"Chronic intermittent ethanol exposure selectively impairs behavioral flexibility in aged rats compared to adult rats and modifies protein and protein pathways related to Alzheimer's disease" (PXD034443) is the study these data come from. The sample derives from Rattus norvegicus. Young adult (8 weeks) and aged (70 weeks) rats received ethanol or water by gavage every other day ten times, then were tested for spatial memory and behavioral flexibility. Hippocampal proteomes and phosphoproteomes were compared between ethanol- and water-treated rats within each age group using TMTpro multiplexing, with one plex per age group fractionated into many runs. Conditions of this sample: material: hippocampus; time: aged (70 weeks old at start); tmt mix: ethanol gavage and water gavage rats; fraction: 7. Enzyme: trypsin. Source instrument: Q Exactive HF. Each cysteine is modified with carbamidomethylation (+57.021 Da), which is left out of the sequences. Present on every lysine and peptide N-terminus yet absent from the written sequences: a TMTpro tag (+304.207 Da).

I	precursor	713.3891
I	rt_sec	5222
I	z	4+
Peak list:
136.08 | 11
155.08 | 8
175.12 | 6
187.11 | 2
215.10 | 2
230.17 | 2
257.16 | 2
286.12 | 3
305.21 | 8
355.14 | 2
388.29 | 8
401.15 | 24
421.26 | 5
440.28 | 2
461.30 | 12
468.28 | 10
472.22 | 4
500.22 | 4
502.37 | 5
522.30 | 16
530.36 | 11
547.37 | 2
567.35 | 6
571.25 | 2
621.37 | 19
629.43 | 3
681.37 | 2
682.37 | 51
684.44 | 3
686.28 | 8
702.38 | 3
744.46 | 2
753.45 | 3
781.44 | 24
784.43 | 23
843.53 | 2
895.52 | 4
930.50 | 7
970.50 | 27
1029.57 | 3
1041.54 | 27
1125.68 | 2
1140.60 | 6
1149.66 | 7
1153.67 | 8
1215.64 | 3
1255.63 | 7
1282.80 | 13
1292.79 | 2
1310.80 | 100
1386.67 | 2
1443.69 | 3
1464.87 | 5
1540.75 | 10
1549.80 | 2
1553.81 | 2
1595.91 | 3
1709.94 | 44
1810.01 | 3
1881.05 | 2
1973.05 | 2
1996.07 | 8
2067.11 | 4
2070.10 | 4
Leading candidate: YVDVPKPGMDVADAYVTFVR, probability 99%
Elemental formula: C119[13C]14H206N26[15N]4O36S | Calculated monoisotopic mass: 2849.5283 Da | Error: -0.3 ppm | Intensity explained: 81% | Bonds covered: 18 of 19 | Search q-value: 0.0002 | Protein match: Calcium-dependent secretion activator 1 (Cadps, Q62717) | Position in protein: 1155-1174 | Species: Rattus norvegicus | Stretches of unproven order: F18-V19
Interpreted peaks: 136.08 is Imm-Y | 155.08 is internal PG | 175.12 is y1 | 187.11 is internal VD-CO | 215.10 is internal VD | 257.16 is y2-NH3 | 286.12 is internal PGM | 305.21 is tag ion | 401.15 is internal PGMD | 421.26 is y3 | 440.28 is a1 | 468.28 is b1 | 500.22 is internal PGMDV | 502.37 is internal PK-CO | 522.30 is y4 | 530.36 is internal PK | 567.35 is b2 | 571.25 is internal PGMDVA | 621.37 is y5 | 629.43 is internal VPK | 682.37 is b3 | 684.44 is internal PKPG | 744.46 is internal DVPK | 753.45 is a4 | 781.44 is b4 | 784.43 is y6 | 930.50 is internal PKPGMD | 970.50 is y8 | 1041.54 is y9 | 1140.60 is y10 | 1215.64 is b17(2+) | 1255.63 is y11 | 1282.80 is a6 | 1292.79 is b6-H2O | 1310.80 is b6 | 1386.67 is y12 | 1443.69 is y13 | 1464.87 is b8 | 1540.75 is y14 | 1595.91 is b9 | 1810.01 is b11 | 1881.05 is b12 | 1973.05 is y15 | 1996.07 is b13 | 2067.11 is b14 | 2070.10 is y16